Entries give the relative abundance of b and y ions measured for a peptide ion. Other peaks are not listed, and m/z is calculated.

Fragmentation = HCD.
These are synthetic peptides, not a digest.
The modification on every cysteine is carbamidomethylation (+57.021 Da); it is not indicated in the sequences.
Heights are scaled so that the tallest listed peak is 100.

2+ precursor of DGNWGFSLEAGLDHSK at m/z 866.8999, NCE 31
- mass=147.113; intensity=4.5; ann=y1
- mass=173.056; intensity=15.8; ann=b2
- mass=234.145; intensity=18.7; ann=y2
- mass=287.099; intensity=78.4; ann=b3
- mass=371.204; intensity=58.7; ann=y3
- mass=473.178; intensity=11.7; ann=b4
- mass=486.231; intensity=32.6; ann=y4
- mass=528.770; intensity=2.3; ann=y10++
- mass=530.199; intensity=14.4; ann=b5
- mass=599.315; intensity=10.5; ann=y5
- mass=602.304; intensity=3.7; ann=y11++
- mass=630.815; intensity=3.6; ann=y12++
- mass=656.336; intensity=49.2; ann=y6
- mass=677.268; intensity=6.5; ann=b6
- mass=723.854; intensity=9.8; ann=y13++
- mass=727.373; intensity=61.1; ann=y7
- mass=764.300; intensity=1.6; ann=b7
- mass=793.847; intensity=4.0; ann=b15++
- mass=809.386; intensity=3.2; ann=y15++
- mass=856.416; intensity=47.9; ann=y8
- mass=969.500; intensity=38.4; ann=y9
- mass=1056.532; intensity=92.1; ann=y10
- mass=1203.600; intensity=41.1; ann=y11
- mass=1260.622; intensity=100.0; ann=y12
- mass=1446.701; intensity=10.5; ann=y13
- mass=1499.655; intensity=1.8; ann=b14

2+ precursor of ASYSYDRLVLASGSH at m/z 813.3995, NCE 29
- mass=156.077; intensity=100.0; ann=y1
- mass=159.076; intensity=2.3; ann=b2
- mass=243.109; intensity=22.6; ann=y2
- mass=300.130; intensity=19.8; ann=y3
- mass=322.140; intensity=1.6; ann=b3
- mass=387.162; intensity=33.3; ann=y4
- mass=409.172; intensity=2.5; ann=b4
- mass=422.185; intensity=1.8; ann=b7++
- mass=458.199; intensity=24.7; ann=y5
- mass=470.272; intensity=4.4; ann=y9++
- mass=478.727; intensity=0.8; ann=b8++
- mass=527.786; intensity=0.6; ann=y10++
- mass=528.261; intensity=1.9; ann=b9++
- mass=571.283; intensity=18.9; ann=y6
- mass=584.803; intensity=1.4; ann=b10++
- mass=609.317; intensity=1.6; ann=y11++
- mass=620.322; intensity=0.8; ann=b11++
- mass=652.833; intensity=4.8; ann=y12++
- mass=670.352; intensity=4.1; ann=y7
- mass=687.262; intensity=1.4; ann=b6
- mass=692.349; intensity=0.5; ann=b13++
- mass=734.365; intensity=7.2; ann=y13++
- mass=777.881; intensity=5.4; ann=y14++
- mass=783.436; intensity=2.1; ann=y8
- mass=843.363; intensity=5.1; ann=b7
- mass=939.537; intensity=5.6; ann=y9
- mass=956.447; intensity=5.0; ann=b8
- mass=1054.564; intensity=3.5; ann=y10
- mass=1055.516; intensity=19.4; ann=b9
- mass=1168.600; intensity=19.7; ann=b10
- mass=1217.627; intensity=2.8; ann=y11
- mass=1239.637; intensity=19.8; ann=b11
- mass=1304.659; intensity=4.9; ann=y12
- mass=1326.669; intensity=9.9; ann=b12
- mass=1383.690; intensity=12.7; ann=b13
- mass=1467.723; intensity=1.1; ann=y13
- mass=1470.722; intensity=28.1; ann=b14

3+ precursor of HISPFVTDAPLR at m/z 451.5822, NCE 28
- mass=175.119; intensity=10.0; ann=y1
- mass=193.132; intensity=3.0; ann=y3++
- mass=251.150; intensity=25.9; ann=b2
- mass=288.203; intensity=2.4; ann=y2
- mass=291.655; intensity=1.8; ann=b5++
- mass=336.687; intensity=7.4; ann=y6++
- mass=338.182; intensity=20.8; ann=b3
- mass=385.256; intensity=43.1; ann=y3
- mass=391.713; intensity=7.9; ann=b7++
- mass=435.235; intensity=13.5; ann=b4
- mass=456.293; intensity=71.8; ann=y4
- mass=571.320; intensity=61.2; ann=y5
- mass=582.303; intensity=100.0; ann=b5
- mass=672.367; intensity=75.6; ann=y6
- mass=681.372; intensity=31.1; ann=b6
- mass=771.436; intensity=11.3; ann=y7
- mass=897.446; intensity=2.4; ann=b8

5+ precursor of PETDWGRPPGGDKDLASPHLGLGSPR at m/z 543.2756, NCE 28
- mass=175.119; intensity=3.2; ann=y1
- mass=227.103; intensity=42.8; ann=b2
- mass=265.158; intensity=2.4; ann=y5++
- mass=272.172; intensity=2.0; ann=y2
- mass=328.150; intensity=8.5; ann=b3
- mass=350.211; intensity=14.0; ann=y7++
- mass=359.204; intensity=3.6; ann=y3
- mass=416.225; intensity=35.7; ann=y4
- mass=418.741; intensity=10.3; ann=y8++
- mass=421.693; intensity=10.0; ann=b7++
- mass=440.574; intensity=1.7; ann=y13+++
- mass=443.177; intensity=22.0; ann=b4
- mass=467.267; intensity=23.9; ann=y9++
- mass=483.272; intensity=11.9; ann=y14+++
- mass=503.564; intensity=29.1; ann=b14+++
- mass=510.783; intensity=14.9; ann=y10++
- mass=529.309; intensity=20.4; ann=y5
- mass=541.258; intensity=16.7; ann=b15+++
- mass=546.301; intensity=39.0; ann=y11++
- mass=547.257; intensity=20.1; ann=b10++
- mass=564.937; intensity=3.7; ann=b16+++
- mass=575.767; intensity=5.1; ann=b11++
- mass=586.331; intensity=100.0; ann=y6
- mass=593.948; intensity=11.1; ann=b17+++
- mass=602.844; intensity=22.6; ann=y12++
- mass=624.331; intensity=14.1; ann=y19+++
- mass=626.299; intensity=20.9; ann=b18+++
- mass=629.257; intensity=2.6; ann=b5
- mass=633.281; intensity=15.9; ann=b12++
- mass=660.357; intensity=33.3; ann=y13++
- mass=671.985; intensity=36.6; ann=b19+++
- mass=676.364; intensity=3.2; ann=y20+++
- mass=695.371; intensity=15.9; ann=y21+++
- mass=697.328; intensity=12.0; ann=b13++
- mass=699.415; intensity=28.9; ann=y7
- mass=754.842; intensity=6.8; ann=b14++
- mass=757.398; intensity=12.4; ann=y22+++
- mass=795.740; intensity=7.5; ann=y23+++
- mass=842.379; intensity=2.7; ann=b7
- mass=933.526; intensity=3.2; ann=y9

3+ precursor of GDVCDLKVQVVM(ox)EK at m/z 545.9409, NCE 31
- mass=147.113; intensity=21.8; ann=y1
- mass=173.056; intensity=9.8; ann=b2
- mass=272.124; intensity=9.1; ann=b3
- mass=276.155; intensity=5.0; ann=y2
- mass=423.191; intensity=14.6; ann=y3
- mass=488.778; intensity=17.5; ann=y8++
- mass=522.259; intensity=16.3; ann=y4
- mass=602.834; intensity=35.5; ann=y10++
- mass=621.328; intensity=14.6; ann=y5
- mass=680.834; intensity=2.6; ann=b12++
- mass=682.849; intensity=100.0; ann=y11++
- mass=732.383; intensity=22.5; ann=y12++
- mass=749.386; intensity=17.3; ann=y6
- mass=788.361; intensity=2.5; ann=b7
- mass=848.455; intensity=19.4; ann=y7
- mass=887.429; intensity=2.6; ann=b8
- mass=976.550; intensity=5.1; ann=y8
- mass=1204.661; intensity=1.8; ann=y10

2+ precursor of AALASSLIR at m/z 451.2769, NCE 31
- mass=143.081; intensity=17.2; ann=b2
- mass=175.119; intensity=9.2; ann=y1
- mass=256.166; intensity=22.9; ann=b3
- mass=288.203; intensity=3.6; ann=y2
- mass=327.203; intensity=2.5; ann=b4
- mass=380.240; intensity=2.8; ann=y7++
- mass=401.287; intensity=3.8; ann=y3
- mass=488.319; intensity=12.5; ann=y4
- mass=575.351; intensity=80.7; ann=y5
- mass=646.388; intensity=100.0; ann=y6
- mass=759.472; intensity=40.2; ann=y7
- mass=830.509; intensity=3.4; ann=y8

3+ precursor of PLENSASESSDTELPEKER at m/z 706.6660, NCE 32
- mass=175.119; intensity=9.0; ann=y1
- mass=211.144; intensity=2.5; ann=b2
- mass=304.162; intensity=4.2; ann=y2
- mass=329.680; intensity=19.1; ann=y5++
- mass=340.187; intensity=1.4; ann=b3
- mass=386.222; intensity=7.2; ann=y6++
- mass=432.257; intensity=10.4; ann=y3
- mass=450.743; intensity=1.4; ann=y7++
- mass=454.230; intensity=1.5; ann=b4
- mass=501.267; intensity=11.1; ann=y8++
- mass=558.780; intensity=4.3; ann=y9++
- mass=561.299; intensity=5.2; ann=y4
- mass=602.296; intensity=8.4; ann=y10++
- mass=612.299; intensity=2.7; ann=b6
- mass=645.812; intensity=20.7; ann=y11++
- mass=658.352; intensity=100.0; ann=y5
- mass=710.334; intensity=14.7; ann=y12++
- mass=753.850; intensity=44.2; ann=y13++
- mass=771.436; intensity=25.1; ann=y6
- mass=789.368; intensity=24.2; ann=y14++
- mass=832.884; intensity=28.7; ann=y15++
- mass=889.906; intensity=18.9; ann=y16++
- mass=900.479; intensity=12.9; ann=y7
- mass=1001.526; intensity=13.1; ann=y8
- mass=1116.553; intensity=8.2; ann=y9
- mass=1203.585; intensity=7.4; ann=y10
- mass=1290.617; intensity=10.9; ann=y11
- mass=1419.660; intensity=1.8; ann=y12
- mass=1506.692; intensity=2.7; ann=y13

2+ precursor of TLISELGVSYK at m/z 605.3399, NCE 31
- mass=147.113; intensity=21.5; ann=y1
- mass=215.139; intensity=100.0; ann=b2
- mass=277.153; intensity=2.7; ann=y5++
- mass=310.176; intensity=4.0; ann=y2
- mass=328.223; intensity=5.1; ann=b3
- mass=397.208; intensity=25.4; ann=y3
- mass=496.277; intensity=5.7; ann=y4
- mass=498.274; intensity=4.2; ann=y9++
- mass=553.298; intensity=23.6; ann=y5
- mass=666.382; intensity=20.7; ann=y6
- mass=795.425; intensity=18.0; ann=y7
- mass=882.457; intensity=97.2; ann=y8
- mass=995.541; intensity=82.7; ann=y9